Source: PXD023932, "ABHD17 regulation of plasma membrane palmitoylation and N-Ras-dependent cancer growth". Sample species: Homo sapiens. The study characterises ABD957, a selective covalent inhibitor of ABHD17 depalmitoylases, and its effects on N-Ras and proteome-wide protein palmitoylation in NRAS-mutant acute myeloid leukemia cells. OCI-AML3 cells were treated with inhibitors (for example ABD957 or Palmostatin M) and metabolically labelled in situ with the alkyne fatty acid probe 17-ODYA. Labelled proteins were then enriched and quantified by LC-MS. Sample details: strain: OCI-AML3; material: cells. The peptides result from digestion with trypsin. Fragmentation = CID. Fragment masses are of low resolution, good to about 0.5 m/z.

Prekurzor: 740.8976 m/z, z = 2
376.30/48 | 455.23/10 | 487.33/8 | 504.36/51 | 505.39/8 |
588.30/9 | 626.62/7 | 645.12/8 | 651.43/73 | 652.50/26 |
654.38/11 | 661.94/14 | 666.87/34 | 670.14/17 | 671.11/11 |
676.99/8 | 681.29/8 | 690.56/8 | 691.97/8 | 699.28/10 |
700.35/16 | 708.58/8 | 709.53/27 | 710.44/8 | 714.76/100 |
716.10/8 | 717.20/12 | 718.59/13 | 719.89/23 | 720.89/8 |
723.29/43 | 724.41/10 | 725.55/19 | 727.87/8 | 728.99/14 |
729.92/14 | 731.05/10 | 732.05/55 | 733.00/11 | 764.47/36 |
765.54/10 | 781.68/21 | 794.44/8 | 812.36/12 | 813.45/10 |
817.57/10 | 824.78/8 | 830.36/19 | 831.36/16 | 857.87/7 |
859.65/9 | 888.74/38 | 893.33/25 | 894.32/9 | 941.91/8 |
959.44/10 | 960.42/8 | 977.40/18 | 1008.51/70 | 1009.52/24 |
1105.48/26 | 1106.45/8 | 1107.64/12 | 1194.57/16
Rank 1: TGQSVDELFQK[+229.1629] (confidence 0.99)
PTMs: a TMT 6/10/11-plex tag on K11
Formula: C62[13C]4H106N15[15N]O22
Monoisotopic mass: 1479.7772 Da
Intensity explained: 51%
Backbone bonds with an ion: 10 of 10
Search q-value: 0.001
From protein: Ras-related protein Rab-24 (RAB24, Q969Q5)
Position in protein: 157-167
Taxon: Homo sapiens
Residues whose order the peaks leave open: none
Fragment assignments:
* 376.30 = y1+
* 504.36 = y2+
* 651.43 = y3+
* 764.47 = y4+
* 1008.51 = y6+
* 1107.64 = y7+
* 1194.57 = y8+
* 661.94 = y9++
* 690.56 = y10++
* 588.30 = b6+
* 717.20 = b7+
* 830.36 = b8+
* 977.40 = b9+
* 1105.48 = b10+
* 487.33 = y2-NH3+
* 681.29 = y10-H2O++
* 455.23 = b5-H2O+
* 699.28 = b7-H2O+
* 700.35 = b7-NH3+
* 812.36 = b8-H2O+
* 959.44 = b9-H2O+
* 732.05 = precursor-H2O++
* 505.39 = y2+ isotope
* 652.50 = y3+ isotope
* 765.54 = y4+ isotope
* 1009.52 = y6+ isotope
* 1106.45 = b10+ isotope